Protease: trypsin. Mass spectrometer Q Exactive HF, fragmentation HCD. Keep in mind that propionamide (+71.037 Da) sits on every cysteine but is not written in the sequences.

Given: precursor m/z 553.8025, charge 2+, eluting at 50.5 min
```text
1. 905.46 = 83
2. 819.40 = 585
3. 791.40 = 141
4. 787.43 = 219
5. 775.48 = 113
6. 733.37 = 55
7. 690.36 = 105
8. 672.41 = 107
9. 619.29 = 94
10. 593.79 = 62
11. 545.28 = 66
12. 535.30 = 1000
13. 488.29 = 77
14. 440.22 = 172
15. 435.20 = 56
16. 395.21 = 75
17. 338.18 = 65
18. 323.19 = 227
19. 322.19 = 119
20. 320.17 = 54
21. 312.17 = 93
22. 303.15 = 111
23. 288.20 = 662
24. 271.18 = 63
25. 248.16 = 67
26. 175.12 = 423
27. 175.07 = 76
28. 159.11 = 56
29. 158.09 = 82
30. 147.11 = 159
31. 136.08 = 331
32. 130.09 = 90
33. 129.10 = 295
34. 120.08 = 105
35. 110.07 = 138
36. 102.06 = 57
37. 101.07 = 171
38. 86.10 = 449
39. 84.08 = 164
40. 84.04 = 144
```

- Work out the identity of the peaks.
  immonium E-H2O 84.04, immonium L/I 86.10, immonium E 102.06, immonium Y 136.08, y1-NH3 158.09, y1 175.12, y2-NH3 271.18, y2 288.20, b2-NH3 303.15, b2 320.17, b3 435.20, y4 488.29, p-NH3²⁺ 545.28, y6 672.41, b6 690.36, y7 787.43, b7 819.40

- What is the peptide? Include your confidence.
  YRDAIAEIR
Probability correct: 99%
Alternatives: none found